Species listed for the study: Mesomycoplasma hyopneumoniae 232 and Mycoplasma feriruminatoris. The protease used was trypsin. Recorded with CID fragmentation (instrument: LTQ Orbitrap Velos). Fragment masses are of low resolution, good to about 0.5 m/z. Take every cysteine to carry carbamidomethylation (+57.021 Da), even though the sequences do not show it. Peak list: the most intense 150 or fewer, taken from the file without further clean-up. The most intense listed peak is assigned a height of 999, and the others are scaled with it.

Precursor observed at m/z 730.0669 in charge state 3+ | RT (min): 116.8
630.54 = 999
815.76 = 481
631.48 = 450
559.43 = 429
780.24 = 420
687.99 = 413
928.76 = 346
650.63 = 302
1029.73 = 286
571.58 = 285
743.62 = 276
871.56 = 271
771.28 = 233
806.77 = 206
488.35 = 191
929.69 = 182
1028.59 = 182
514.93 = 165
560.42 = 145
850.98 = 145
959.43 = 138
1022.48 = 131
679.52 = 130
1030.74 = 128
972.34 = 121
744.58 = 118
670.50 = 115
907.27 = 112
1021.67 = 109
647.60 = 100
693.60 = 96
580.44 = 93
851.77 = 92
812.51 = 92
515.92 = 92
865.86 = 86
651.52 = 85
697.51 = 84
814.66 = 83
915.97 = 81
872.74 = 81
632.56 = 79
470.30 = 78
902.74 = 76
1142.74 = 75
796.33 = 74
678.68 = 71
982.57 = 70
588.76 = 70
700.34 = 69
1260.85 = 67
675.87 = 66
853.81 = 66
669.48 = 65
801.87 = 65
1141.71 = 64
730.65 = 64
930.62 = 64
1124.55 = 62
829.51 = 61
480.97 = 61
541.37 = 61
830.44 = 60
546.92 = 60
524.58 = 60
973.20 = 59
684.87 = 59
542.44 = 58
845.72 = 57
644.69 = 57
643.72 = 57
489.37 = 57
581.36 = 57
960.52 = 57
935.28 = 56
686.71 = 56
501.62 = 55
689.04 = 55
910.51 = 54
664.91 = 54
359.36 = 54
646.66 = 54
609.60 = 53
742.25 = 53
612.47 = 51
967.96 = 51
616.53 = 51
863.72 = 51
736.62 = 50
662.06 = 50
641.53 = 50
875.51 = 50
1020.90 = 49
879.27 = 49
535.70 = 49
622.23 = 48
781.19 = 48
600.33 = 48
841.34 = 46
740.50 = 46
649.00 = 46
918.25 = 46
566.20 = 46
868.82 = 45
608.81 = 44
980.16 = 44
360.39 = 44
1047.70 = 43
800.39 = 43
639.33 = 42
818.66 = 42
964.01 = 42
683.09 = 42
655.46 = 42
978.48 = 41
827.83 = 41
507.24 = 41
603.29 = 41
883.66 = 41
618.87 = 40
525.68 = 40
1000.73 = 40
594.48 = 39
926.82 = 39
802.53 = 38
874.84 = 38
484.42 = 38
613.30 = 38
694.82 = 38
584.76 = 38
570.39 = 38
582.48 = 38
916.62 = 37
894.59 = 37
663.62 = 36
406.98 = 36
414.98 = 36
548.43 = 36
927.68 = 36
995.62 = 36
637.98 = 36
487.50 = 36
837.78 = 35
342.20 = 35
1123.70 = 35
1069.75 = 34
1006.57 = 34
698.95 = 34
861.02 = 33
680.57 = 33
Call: NPFSLATVESLTGGALAAEIVK [confident]
Mods: none; Mass error: +0.1 ppm; Matched intensity: 48%; Backbone bonds with an ion: 9 of 21; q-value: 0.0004; Protein: CinA C-terminal domain-containing protein (mhp234, Q601G8); Protein's organism: Mesomycoplasma hyopneumoniae; Precursor neutral mass: 2187.179 Da
Ion assignments: y4 (488.35); y7 (743.62); y8 (814.66); y9 (871.56); y10 (928.76); y11 (1029.73); b9 (959.43); b11++ (580.44); b12 (1260.85); b14++ (687.99); b18++ (850.98); b20++ (972.34); b21++ (1021.67); b8-H2O (812.51); b11-H2O++ (571.58); b13-H2O++ (650.63); y5 or b5 (559.43); y6 or b6 (630.54); b16-H2O++ or y16-H2O++ (771.28); y16++ or b16++ (780.24); b17-H2O++ or y17-H2O++ (806.77); y17++ or b17++ (815.76); y19++ or b19++ (915.97); y4 isotope (489.37); y7 isotope (744.58); y9 isotope (872.74); y10 isotope (929.69); b9 isotope (960.52); y11 isotope (1030.74)